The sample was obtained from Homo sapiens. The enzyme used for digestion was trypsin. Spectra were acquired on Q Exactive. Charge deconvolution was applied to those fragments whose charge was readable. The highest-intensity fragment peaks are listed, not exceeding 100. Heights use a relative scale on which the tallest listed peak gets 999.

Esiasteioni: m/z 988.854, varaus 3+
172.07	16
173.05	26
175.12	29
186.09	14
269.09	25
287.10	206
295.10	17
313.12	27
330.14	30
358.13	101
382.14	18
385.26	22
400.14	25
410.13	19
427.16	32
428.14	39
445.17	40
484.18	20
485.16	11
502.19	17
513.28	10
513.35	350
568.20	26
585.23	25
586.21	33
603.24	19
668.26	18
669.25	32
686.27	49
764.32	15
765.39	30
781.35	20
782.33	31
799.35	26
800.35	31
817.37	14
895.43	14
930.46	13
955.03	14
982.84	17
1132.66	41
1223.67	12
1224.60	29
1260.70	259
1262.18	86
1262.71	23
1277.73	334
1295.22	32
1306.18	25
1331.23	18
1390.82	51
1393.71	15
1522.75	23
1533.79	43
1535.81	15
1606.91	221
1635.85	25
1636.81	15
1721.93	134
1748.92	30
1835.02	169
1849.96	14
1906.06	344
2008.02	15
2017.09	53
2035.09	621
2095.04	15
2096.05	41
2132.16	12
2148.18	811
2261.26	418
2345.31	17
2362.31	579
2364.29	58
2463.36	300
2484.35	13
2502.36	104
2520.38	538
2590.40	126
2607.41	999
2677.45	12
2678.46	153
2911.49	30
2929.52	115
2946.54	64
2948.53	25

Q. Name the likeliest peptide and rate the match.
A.
1) DGNASGTTLLEALDCILPPTRPTDKPLR (confident)

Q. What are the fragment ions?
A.
2607.41,y24
2148.18,y19
2035.09,y18
2362.31,y21
2520.38,y23
2261.26,y20
513.35,y4
1906.06,y17
1277.73,y11
2463.36,y22
1260.70,y23(2+)
1606.91,y14
287.10,b3
1835.02,y16
2678.46,y25
1721.93,y15
2590.40,y24-NH3
2502.36,y23-H2O
358.13,b4
2017.09,y18-H2O
1390.82,y12
686.27,b8-H2O
445.17,b5
428.14,b5-NH3
586.21,b7-NH3
1295.22,y24-H2O(2+)
427.16,b5-H2O
330.14,a4
175.12,y1
799.35,b9-H2O
173.05,b2
269.09,b3-H2O
585.23,b7-H2O
385.26,y3
484.18,b6-H2O
603.24,b7
982.84,parent-H2O(3+)
502.19,b6
172.07,int GN
186.09,int NA
817.37,b9
1223.67,y22-NH3(2+)
485.16,b6-NH3